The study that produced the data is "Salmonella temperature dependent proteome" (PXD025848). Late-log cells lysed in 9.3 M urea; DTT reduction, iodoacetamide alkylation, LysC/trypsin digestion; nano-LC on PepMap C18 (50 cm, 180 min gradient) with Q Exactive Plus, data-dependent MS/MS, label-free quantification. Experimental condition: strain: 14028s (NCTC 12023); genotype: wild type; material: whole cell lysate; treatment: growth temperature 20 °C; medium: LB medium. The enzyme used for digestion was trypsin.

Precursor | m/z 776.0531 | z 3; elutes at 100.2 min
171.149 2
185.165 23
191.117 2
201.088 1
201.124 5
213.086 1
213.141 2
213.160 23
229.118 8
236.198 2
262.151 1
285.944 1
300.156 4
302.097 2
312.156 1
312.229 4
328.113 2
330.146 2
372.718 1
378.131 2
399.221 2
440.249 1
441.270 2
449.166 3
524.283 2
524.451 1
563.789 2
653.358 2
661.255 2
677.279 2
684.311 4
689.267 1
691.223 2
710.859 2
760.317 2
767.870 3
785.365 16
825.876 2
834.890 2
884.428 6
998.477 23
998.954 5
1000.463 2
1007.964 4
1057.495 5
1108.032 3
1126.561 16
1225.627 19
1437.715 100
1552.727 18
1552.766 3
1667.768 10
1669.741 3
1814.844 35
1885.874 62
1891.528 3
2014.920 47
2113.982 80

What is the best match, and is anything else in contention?
1. IVVEAFDDPDVKNVTC[+57.0215]YVSR (prob. 0.99)

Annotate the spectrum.
y2 262.151; y4 524.283; y5 684.311; y6 785.365; y7 884.428; y8 998.477; y9 1126.561; y9^2+ 563.789; y10 1225.627; y12 1437.715; y13 1552.727; y14 1667.768; y15 1814.844; y16 1885.874; y17 2014.920; y17^2+ 1007.964; y18 2113.982; y18^2+ 1057.495; b2 213.160; b3 312.229; b4 441.270; y13-H2O^2+ 767.870; y14-NH3^2+ 825.876; y17-H2O^2+ 998.954; a2 185.165; internal EA 201.088; internal VT 201.124; internal DP 213.086; internal VE 229.118; internal VEA 300.156; internal PDV 312.156; internal DDP 328.113; internal FDD 378.131; internal VVEA 399.221; internal PDVK 440.249; internal AFDD 449.166; internal PDVKNV 653.358

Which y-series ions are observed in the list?
y2, y4, y5, y6, y7, y8, y9, y10, y12, y13, y14, y15, y16, y17 and y18.

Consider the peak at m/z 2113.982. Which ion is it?
Ion: y18. m/z: 2113.982. Corresponds to the last 18 residues (VEAFDDPDVKNVTCYVSR), charge 1+.